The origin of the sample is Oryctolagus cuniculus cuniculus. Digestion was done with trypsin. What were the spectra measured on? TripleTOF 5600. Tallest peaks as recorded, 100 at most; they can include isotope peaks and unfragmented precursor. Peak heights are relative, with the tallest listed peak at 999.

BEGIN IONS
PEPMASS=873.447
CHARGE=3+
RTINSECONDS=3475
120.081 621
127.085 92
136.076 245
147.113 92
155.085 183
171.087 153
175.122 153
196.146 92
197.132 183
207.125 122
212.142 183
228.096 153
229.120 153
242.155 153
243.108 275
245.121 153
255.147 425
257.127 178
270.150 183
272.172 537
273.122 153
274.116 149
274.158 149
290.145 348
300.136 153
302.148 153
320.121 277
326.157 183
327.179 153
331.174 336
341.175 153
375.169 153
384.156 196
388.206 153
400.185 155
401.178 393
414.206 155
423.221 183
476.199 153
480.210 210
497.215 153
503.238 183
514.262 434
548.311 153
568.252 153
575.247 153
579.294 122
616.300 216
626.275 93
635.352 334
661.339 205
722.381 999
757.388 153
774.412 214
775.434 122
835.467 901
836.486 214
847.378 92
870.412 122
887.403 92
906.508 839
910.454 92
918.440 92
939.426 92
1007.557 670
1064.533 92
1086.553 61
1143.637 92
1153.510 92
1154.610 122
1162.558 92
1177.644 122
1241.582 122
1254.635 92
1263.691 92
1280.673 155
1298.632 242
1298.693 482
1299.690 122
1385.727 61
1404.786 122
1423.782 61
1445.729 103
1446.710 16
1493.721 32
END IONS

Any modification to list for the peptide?
No, there is none to report.

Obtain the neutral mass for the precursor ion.
Mass (neutral) 2617.319 Da, computed as (m/z − 1.00728) × 3.

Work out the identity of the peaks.
  175.122 y_1 +R
  272.172 y_2 +P
  548.311 y_4 +YI
  635.352 y_5 +S
  722.381 y_6 +S
  835.467 y_7 +I
  906.508 y_8 +A
  1007.557 y_9 +T
  1154.610 y_10 +F
  1298.693 y_12 +GS
  1445.729 y_13 +F
  273.122 b_3 +TGN
  401.178 b_4 +Q
  514.262 b_5 +L
  661.339 b_6 +F
  774.412 b_7 +L
  255.147 y_2-NH3
  1280.673 y_12-H2O
  384.156 b_4-NH3
  757.388 b_7-NH3
  1446.710 b_15-H2O
  245.121 a_3
  243.108 internal-NQ
  302.148 internal-PGF
  120.081 immonium F
  136.076 immonium Y
  1299.690 y_12 M+1

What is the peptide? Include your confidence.
TGNQLFLSTGPGFGSFTAISSYIPR
P(correct): 0.99

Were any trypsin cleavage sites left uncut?
Zero.

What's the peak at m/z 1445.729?
Peak m/z 1445.729 -> y_13: the last 13 residues (FGSFTAISSYIPR), charge 1+.

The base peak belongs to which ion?
The signal at m/z 722.381 corresponds to y_6, namely the last 6 residues (SSYIPR), charge 1+.

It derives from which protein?
Transporter (G1U2G5), residues 349 to 373.